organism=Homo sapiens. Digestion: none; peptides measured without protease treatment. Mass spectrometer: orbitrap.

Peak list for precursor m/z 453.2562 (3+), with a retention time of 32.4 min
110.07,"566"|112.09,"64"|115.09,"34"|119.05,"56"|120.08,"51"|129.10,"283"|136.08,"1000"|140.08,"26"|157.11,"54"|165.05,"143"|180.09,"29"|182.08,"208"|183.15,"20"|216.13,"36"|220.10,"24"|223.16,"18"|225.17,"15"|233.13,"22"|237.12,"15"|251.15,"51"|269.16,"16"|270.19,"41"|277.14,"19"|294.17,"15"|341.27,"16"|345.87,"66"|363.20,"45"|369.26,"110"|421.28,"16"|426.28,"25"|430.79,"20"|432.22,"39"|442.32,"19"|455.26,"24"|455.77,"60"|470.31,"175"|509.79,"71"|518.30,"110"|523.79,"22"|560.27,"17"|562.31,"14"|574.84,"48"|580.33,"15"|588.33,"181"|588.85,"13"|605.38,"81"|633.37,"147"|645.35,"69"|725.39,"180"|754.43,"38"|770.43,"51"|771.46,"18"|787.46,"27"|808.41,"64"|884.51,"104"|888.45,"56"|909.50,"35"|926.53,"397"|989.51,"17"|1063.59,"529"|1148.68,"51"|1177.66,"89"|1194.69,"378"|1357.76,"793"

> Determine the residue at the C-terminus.
Y (tyrosine).

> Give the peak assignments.
136.08 is Imm-Y; 110.07 is Imm-H; 1063.59 is b(8); 926.53 is b(7); 182.08 is y(1); 588.33 is y(4); 725.39 is y(5); 470.31 is b(4); 633.37 is b(5); 369.26 is b(3); 605.38 is a(5); 112.09 is Imm-R-NH3; 888.45 is y(6); 770.43 is b(6); 251.15 is internal HL; 363.20 is y(5)^2; 270.19 is b(2); 432.22 is y(3); 909.50 is b(7)-NH3; 455.26 is b(7)-NH3^2; 523.79 is b(8)-NH3^2; 223.16 is internal HL-CO; 341.27 is a(3); 580.33 is b(9)-NH3^2; 294.17 is internal HR; 588.85 is b(9)^2

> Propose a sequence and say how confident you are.
RIVTYHRHLY, secure

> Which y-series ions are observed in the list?
y1, y3, y4, y5 and y6.

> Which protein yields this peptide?
Acyl-coenzyme A diphosphatase NUDT19 (NUDT19, A8MXV4), residues 341 to 350.

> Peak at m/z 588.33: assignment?
m/z 588.33 is due to y(4), that is, the last 4 residues (RHLY), charge 1+.